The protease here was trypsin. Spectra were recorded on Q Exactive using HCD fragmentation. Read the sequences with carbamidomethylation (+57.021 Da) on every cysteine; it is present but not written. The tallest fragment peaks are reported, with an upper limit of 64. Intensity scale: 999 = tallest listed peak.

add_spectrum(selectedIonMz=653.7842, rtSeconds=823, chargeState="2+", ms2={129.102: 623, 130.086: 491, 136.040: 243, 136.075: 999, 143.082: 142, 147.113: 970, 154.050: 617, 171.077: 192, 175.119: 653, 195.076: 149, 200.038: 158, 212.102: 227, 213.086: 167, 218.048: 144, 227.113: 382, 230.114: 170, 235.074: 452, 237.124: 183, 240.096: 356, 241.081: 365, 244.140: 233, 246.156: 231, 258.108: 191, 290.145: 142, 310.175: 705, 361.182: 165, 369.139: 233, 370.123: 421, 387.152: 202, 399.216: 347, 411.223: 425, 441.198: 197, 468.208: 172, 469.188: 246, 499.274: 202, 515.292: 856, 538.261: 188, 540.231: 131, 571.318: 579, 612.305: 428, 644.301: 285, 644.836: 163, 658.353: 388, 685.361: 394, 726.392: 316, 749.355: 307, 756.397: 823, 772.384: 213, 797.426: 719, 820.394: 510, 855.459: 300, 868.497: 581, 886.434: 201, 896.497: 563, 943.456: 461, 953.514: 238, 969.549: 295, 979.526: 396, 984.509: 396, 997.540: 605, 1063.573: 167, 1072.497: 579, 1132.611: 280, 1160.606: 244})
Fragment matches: 175.119 [y(1)], 290.145 [y(2)], 361.182 [y(3)], 571.318 [y(5)], 658.353 [y(6)], 886.434 [y(8)], 943.456 [y(9)], 1072.497 [y(10)], 235.074 [b(2)], 171.077 [b(2)-CH4SO]
Candidate peptides:
#1 SM[+15.9949]EGNNSPLADR	90%
Modifications: oxidation on M2
Monoisotopic mass: 1305.5619 Da
Precursor mass error: -6.2 ppm
Intensity explained: 16%
Bonds covered: 8 of 11
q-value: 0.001
Precursor neutral mass: 1305.554 Da
Cleavage: one end was not made by the enzyme
Order not fixed by the main ion series: S1-M2, P8-L9